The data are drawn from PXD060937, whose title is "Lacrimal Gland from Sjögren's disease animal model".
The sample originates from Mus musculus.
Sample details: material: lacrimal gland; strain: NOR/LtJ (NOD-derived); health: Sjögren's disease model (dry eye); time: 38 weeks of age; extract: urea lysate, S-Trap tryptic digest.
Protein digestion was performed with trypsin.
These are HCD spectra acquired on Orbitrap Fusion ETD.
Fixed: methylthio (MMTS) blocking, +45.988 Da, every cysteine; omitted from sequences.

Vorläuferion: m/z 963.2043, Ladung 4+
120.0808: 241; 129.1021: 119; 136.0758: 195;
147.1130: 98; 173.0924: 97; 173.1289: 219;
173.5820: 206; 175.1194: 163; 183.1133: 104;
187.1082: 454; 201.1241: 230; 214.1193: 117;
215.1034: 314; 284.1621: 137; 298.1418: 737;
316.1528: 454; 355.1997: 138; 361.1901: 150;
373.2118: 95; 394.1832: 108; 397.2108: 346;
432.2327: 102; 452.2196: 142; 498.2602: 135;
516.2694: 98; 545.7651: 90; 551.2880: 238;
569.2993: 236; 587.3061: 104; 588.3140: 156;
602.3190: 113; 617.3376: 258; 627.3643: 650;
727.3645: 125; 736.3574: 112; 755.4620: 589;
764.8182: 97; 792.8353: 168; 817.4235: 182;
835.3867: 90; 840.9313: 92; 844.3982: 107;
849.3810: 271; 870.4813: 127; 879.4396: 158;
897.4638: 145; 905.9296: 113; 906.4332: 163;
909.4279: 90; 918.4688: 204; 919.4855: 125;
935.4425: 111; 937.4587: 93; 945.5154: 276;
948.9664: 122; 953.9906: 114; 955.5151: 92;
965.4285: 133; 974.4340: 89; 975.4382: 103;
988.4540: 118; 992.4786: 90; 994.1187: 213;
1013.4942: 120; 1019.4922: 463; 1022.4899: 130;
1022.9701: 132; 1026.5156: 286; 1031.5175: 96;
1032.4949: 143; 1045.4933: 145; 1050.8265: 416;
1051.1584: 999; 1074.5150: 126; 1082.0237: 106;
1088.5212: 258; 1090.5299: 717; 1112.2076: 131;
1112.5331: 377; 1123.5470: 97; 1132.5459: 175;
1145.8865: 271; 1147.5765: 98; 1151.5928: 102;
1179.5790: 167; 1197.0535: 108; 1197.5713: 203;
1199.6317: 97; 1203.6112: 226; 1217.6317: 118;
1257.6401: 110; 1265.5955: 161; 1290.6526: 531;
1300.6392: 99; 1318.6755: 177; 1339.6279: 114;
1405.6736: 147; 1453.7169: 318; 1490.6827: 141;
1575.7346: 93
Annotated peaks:
120.0808  immonium F
136.0758  immonium Y
173.0924  internal TA
173.1289  internal VT-CO
175.1194  y1
183.1133  internal VT-H2O
187.1082  a2
201.1241  internal VT
215.1034  b2
298.1418  b3-H2O
316.1528  b3
373.2118  internal TVTA
397.2108  b4-H2O
498.2602  b5-H2O
516.2694  b5
545.7651  y9(2+)
569.2993  b6-H2O
587.3061  b6
602.3190  y10(2+)
627.3643  y5
727.3645  y12(2+)
755.4620  y6
835.3867  b16-H2O(2+)
840.9313  y14(2+)
844.3982  b16(2+)
870.4813  b9
948.9664  y16(2+)
994.1187  b27(3+)
1013.4942  y17(2+)
1019.4922  y8
1050.8265  y27(3+)
1051.1584  y27(3+)+i
1082.0237  y18(2+)
1088.5212  y28(3+)
1090.5299  y9
1112.2076  y29(3+)
1112.5331  y29(3+)+i
1123.5470  y19-H2O(2+)
1132.5459  y19(2+)
1145.8865  y30(3+)
1197.0535  y20(2+)
1203.6112  y10
1265.5955  y21(2+)
1290.6526  y11
1453.7169  y12
1490.6827  b27(2+)
1575.7346  y27(2+)
Possible sequences:
- DVTVTAIGIGDMFHETHESENLYSIACDKPQQVR	99%
Mods: only the fixed ones
Chemical formula: C164H257N45O56S3
Precursor error: +1.9 ppm
Matched intensity: 62%
Protein: Collagen alpha-2(VI) chain (Col6a2, Q02788)
Location: 766-799
Order not fixed by the main ion series: D1-V2, G8-I9, G10-F13, S19-E20, N21-L22, P30-V33